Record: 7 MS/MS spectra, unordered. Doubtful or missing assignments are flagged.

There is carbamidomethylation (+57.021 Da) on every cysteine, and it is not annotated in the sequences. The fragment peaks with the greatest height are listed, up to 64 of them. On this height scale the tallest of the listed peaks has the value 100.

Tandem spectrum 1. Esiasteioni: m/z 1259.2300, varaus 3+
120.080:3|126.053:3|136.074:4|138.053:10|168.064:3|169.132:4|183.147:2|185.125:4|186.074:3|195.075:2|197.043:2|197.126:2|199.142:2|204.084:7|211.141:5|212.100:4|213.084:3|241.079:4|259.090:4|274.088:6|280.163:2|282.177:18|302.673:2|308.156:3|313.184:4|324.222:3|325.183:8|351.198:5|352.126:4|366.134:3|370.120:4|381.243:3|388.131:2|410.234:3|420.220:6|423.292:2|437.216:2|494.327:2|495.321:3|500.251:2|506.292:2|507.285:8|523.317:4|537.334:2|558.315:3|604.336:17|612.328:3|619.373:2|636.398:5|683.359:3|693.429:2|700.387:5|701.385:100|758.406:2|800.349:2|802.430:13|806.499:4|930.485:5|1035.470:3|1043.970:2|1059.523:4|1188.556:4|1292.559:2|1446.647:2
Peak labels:
185.125 y1+ +R(+10.01)
282.177 y2+ +P
507.285 y4+ +PQ
604.336 y5+ +P
302.673 y5++
701.385 y6+ +P
351.198 y6++
802.430 y7+ +T
930.485 y8+ +Q
1059.523 y9+ +E
1188.556 y10+ +E
1446.647 y12+ +EE
199.142 b2+ +VV
313.184 b3+ +N
410.234 b4+ +P
523.317 b5+ +L
636.398 b6+ +I
693.429 b7+ +G
806.499 b8+ +L
506.292 b5-NH3+
619.373 b6-NH3+
495.321 a5+
183.147 int. PL-CO
211.141 int. PL
212.100 int. NP
241.079 int. EE-H2O
259.090 int. EE
324.222 int. PLI
325.183 int. NPL
370.120 int. EEE-H2O
381.243 int. PLIG
388.131 int. EEE
420.220 int. PPPQ
494.327 int. PLIGL
136.074 Y immonium
Best candidate: VVNPLIGLLGEYGGDS(+79.97)DYEEEEEEEQTPPPQPR(+10.01) (prob. 0.90)
Molecular formula: C154[13C]6H242N35[15N]4O64P
Monoisotopic mass: 3774.6701 Da
Precursor mass error: -0.5 ppm
Matched intensity: 74%
From protein: RNA-binding protein 6 (RBM6, P78332)
Precursor neutral mass: 3774.668 Da
Stretches of unproven order: L9-E21, P30-Q31

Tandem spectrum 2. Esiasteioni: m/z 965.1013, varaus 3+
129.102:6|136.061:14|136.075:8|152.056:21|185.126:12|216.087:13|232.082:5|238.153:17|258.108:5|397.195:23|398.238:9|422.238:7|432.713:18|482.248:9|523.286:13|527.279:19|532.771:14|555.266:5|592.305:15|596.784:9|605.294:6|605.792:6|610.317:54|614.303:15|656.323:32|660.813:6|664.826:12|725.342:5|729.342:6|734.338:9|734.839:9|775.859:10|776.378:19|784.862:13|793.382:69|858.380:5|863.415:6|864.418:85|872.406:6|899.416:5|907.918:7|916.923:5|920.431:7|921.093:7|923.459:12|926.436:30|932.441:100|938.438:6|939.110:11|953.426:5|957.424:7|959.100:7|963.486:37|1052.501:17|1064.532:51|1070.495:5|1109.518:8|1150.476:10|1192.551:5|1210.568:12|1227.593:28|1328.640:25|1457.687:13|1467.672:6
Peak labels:
185.126 y1+ +R(+10.01)
398.238 y3+ +NV
527.279 y4+ +E
656.323 y5+ +E
793.382 y6+ +H
397.195 y6++
864.418 y7+ +A
432.713 y7++
963.486 y8+ +V
482.248 y8++
1064.532 y9+ +T
532.771 y9++
1227.593 y10+ +Y
614.303 y10++
1328.640 y11+ +T
664.826 y11++
1457.687 y12+ +E
729.342 y12++
872.406 y15++ +GTQ
238.153 b2+ +R(+10.01)A
422.238 b4+ +PS
523.286 b5+ +T
610.317 b6+ +S
1150.476 b10+
605.294 y10-H2O++
592.305 b6-H2O+
923.459 b9-H3PO4+
1052.501 b10-H3PO4+
1109.518 b11-H3PO4+
555.266 b11-H3PO4++
1210.568 b12-H3PO4+
605.792 b12-H3PO4++
1467.672 b14-H3PO4+
734.338 b14-H3PO4++
784.862 b15-H3PO4++
916.923 b17-H3PO4++
1070.495 b20-H3PO4++
932.441 parent-H3PO4+++
959.100 parent-H2O+++
258.108 int. QE
136.075 Y immonium
734.839 b14-H3PO4++ iso1
Best candidate: R(+10.01)APSTSPS(+79.97)FEGTQETYTVAHEENVR(+10.01) (prob. 0.80); else R(+10.01)APSTS(+79.97)PSFEGTQETYTVAHEENVR(+10.01) (prob. 0.15)
From protein: MAPK regulated corepressor interacting protein 2 (MCRIP2, Q9BUT9)
Precursor neutral mass: 2892.282 Da

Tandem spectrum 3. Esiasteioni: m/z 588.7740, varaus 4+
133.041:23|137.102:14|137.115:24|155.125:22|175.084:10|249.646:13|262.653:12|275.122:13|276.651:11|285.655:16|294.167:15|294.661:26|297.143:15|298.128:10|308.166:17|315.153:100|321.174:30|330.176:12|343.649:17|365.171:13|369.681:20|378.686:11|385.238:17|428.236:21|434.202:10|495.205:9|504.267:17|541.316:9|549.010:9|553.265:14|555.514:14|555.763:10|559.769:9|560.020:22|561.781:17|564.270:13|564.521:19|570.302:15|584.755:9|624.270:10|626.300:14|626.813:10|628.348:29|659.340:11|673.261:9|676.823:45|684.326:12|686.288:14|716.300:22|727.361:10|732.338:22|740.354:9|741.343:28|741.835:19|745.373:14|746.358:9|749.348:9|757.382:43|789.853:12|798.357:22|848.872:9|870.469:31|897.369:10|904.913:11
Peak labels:
155.125 y1+ +K(+8.01)
315.153 y2+ +C
428.236 y3+ +I
541.316 y4+ +L
628.348 y5+ +S
757.382 y6+ +E
870.469 y7+ +L
504.267 y8++ +H
561.781 y9++ +D
626.300 y10++ +E
676.823 y11++ +T
741.343 y12++ +E
686.288 b5+
343.649 b5++
673.261 b11++
137.115 y1-H2O+
297.143 y2-H2O+
298.128 y2-NH3+
262.653 y4-NH3++
740.354 y6-NH3+
732.338 y12-H2O++
789.853 y13-NH3++
294.661 b5-H3PO4++
330.176 b6-H3PO4++
624.270 b11-H3PO4++
749.348 b13-H3PO4++
897.369 b15-H2O++
564.270 parent-H3PO4++++
495.205 int. EDHL
133.041 C(cam) immonium
564.521 parent-H3PO4++++ iso1
626.813 y10++ iso1
741.835 y12++ iso1
Best candidate: R(+10.01)K(+8.01)TS(+79.97)DANETEDHLESLICK(+8.01) (prob. 0.60); else R(+10.01)K(+8.01)T(+79.97)SDANETEDHLESLICK(+8.01) (prob. 0.40)
From protein: Nuclear cap-binding protein subunit 1 (NCBP1, Q09161)
Precursor neutral mass: 2351.067 Da

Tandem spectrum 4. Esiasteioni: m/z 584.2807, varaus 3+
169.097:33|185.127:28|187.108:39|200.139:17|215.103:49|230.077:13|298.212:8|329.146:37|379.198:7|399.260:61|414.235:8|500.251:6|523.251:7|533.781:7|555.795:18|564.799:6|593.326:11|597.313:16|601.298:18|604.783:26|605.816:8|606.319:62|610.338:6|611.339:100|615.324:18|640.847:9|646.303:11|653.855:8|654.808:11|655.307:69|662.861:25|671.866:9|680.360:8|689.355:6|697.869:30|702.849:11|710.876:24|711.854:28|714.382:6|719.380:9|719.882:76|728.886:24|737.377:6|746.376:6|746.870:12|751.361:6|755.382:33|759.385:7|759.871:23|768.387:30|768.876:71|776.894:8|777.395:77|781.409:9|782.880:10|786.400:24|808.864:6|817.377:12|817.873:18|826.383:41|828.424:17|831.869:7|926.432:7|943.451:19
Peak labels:
185.127 y1+ +R(+10.01)
298.212 y2+ +L
399.260 y3+ +T
611.339 y5+ +PD
523.251 y8++ +R(+10.01)TS(+79.97)
604.783 y9++ +Y
655.307 y10++ +T
711.854 y11++ +L
768.876 y12++ +N
826.383 y13++ +D
215.103 b2+ +VD
329.146 b3+ +N
593.326 y5-H2O+
680.360 y6-H3PO4+
781.409 y7-H3PO4+
555.795 y9-H3PO4++
606.319 y10-H3PO4++
646.303 y10-H2O++
662.861 y11-H3PO4++
702.849 y11-H2O++
719.882 y12-H3PO4++
759.871 y12-H2O++
777.395 y13-H3PO4++
817.377 y13-H2O++
817.873 y13-NH3++
187.108 a2+
230.077 int. DN
Best candidate: VDNLTYR(+10.01)TS(+79.97)PDTLR(+10.01) (prob. 0.95)
Molecular formula: C58[13C]12H116N13[15N]8O28P
Monoisotopic mass: 1749.8202 Da
Precursor mass error: +0.1 ppm
Matched intensity: 66%
From protein: Serine/arginine-rich splicing factor 2 (SRSF2, Q01130)
Precursor neutral mass: 1749.820 Da
Stretches of unproven order: R7-S9, P10-D11

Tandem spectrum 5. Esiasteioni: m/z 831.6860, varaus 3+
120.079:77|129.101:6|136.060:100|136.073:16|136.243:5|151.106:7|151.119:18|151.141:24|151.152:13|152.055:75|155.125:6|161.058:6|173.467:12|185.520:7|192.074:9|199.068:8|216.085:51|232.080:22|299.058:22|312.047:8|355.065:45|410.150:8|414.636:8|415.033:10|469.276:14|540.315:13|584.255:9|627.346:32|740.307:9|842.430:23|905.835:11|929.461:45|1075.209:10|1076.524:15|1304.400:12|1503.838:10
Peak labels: no ion series assigned
Best candidate: no confident match
Precursor neutral mass: 2492.036 Da

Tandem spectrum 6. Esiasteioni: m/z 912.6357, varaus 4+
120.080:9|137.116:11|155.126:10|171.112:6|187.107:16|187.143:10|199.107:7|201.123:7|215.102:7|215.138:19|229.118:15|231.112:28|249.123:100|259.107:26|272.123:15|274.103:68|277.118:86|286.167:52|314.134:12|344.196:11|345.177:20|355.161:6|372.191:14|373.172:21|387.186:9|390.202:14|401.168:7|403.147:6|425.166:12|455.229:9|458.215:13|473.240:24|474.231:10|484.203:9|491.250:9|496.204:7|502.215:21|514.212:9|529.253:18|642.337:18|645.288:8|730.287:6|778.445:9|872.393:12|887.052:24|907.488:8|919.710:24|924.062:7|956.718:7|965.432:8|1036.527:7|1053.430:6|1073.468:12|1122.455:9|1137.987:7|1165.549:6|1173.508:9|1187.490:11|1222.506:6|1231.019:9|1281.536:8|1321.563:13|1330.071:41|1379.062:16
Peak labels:
155.126 y1+ +K(+8.01)
286.167 y2+ +M
458.215 y4+ +GD
529.253 y5+ +A
642.337 y6+ +L
778.445 y7+ +K(+8.01)
907.488 y8+ +E
1036.527 y9+ +E
1122.455 y18++
1222.506 y20++ +AE
1379.062 y23++ +PTD
919.710 y23+++
277.118 b2+ +EF
390.202 b3+ +I
491.250 b4+ +T
137.116 y1-H2O+
872.393 y15-H3PO4++
965.432 y16-H3PO4++
1073.468 y18-H3PO4++
1137.987 y19-H3PO4++
1231.019 y21-H3PO4++
1281.536 y22-H3PO4++
1330.071 y23-H3PO4++
259.107 b2-H2O+
372.191 b3-H2O+
473.240 b4-H2O+
645.288 b6-H2O+
249.123 a2+
171.112 int. PT-CO
187.107 int. DV-CO
187.143 int. IT-CO
199.107 int. PT
201.123 int. VE-CO
215.102 int. DV
215.138 int. IT
229.118 int. VE
272.123 int. GDV
274.103 int. TGD
314.134 int. PTD
373.172 int. TGDV
387.186 int. ITGD
401.168 int. GDVE
403.147 int. DAES
514.212 int. PTDAE
120.080 F immonium
Best candidate: EFITGDVEPTDAESEWHS(+79.97)ENEEEEK(+8.01)LAGDMK(+8.01) (prob. 0.95)
Molecular formula: C138[13C]12H224N33[15N]4O64PS
Monoisotopic mass: 3646.5153 Da
Precursor mass error: -0.4 ppm
Matched intensity: 79%
From protein: Nucleosome assembly protein 1-like 4 (NAP1L4, Q99733)
Precursor neutral mass: 3646.514 Da
Stretches of unproven order: E1-F2, G5-E8, P9-D11, A12-E13, S14-E22, G28-D29

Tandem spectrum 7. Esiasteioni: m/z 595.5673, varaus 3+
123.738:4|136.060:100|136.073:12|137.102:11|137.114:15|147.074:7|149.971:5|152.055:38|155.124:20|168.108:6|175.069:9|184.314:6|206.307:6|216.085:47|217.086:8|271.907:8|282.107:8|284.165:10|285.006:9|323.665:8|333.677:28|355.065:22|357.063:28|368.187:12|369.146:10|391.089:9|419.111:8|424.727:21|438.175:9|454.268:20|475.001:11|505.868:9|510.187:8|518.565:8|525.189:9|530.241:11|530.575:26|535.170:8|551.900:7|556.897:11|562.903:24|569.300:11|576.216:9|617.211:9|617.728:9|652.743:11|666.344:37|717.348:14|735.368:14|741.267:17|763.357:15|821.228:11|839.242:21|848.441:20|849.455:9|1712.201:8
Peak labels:
155.124 y1+ +K(+8.01)
284.165 y2+ +E
454.268 y4+ +AV
666.344 y6+ +PD
333.677 y6++
175.069 b2+ +SS
369.146 b4+ +GH
839.242 b8+
137.114 y1-H2O+
735.368 y7-H3PO4+
368.187 y7-H3PO4++
848.441 y8-H3PO4+
424.727 y8-H3PO4++
741.267 b8-H3PO4+
821.228 b8-H2O+
617.211 b12-H3PO4++
147.074 a2+
562.903 parent-H3PO4+++
849.455 y8-H3PO4+ iso1
Best candidate: SSGHS(+79.97)SSELS(+79.97)PDAVEK(+8.01) (prob. 0.55); else SSGHSS(+79.97)SELS(+79.97)PDAVEK(+8.01) (prob. 0.30); else SSGHSSS(+79.97)ELS(+79.97)PDAVEK(+8.01) (prob. 0.10)
From protein: Serine/arginine repetitive matrix protein 2 (SRRM2, Q9UQ35)
Precursor neutral mass: 1783.680 Da

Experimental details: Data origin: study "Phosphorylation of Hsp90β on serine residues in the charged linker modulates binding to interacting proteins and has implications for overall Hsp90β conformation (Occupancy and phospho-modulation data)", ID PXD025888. Derived from Homo sapiens. Instrument = Orbitrap Fusion.